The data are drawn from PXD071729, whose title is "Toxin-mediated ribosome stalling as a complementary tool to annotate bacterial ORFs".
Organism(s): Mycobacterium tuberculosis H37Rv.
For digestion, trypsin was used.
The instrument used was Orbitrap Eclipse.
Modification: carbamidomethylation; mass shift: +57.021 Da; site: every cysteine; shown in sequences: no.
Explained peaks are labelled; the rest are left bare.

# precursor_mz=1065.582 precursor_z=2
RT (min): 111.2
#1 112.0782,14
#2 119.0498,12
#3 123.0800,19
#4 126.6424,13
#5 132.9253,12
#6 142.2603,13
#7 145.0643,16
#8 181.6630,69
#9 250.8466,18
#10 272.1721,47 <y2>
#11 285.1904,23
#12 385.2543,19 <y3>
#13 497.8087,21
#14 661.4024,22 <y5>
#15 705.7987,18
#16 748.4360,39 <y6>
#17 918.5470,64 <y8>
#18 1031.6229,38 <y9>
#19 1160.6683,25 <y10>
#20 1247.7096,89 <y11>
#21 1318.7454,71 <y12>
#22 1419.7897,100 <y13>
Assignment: AAGINNGLTASELGLSYLLPR
Match confidence: secure
Alternative assignments: none in contention
Theoretical neutral mass: 2129.1481 Da | Share of listed intensity explained: 68% | Cleavages seen: 10 of 20 | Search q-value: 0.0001 | Species: Mycobacterium tuberculosis | Precursor neutral mass: 2129.149 Da | Stretches of unproven order: A1-L8, G14-L15, Y17-L18, P20-R21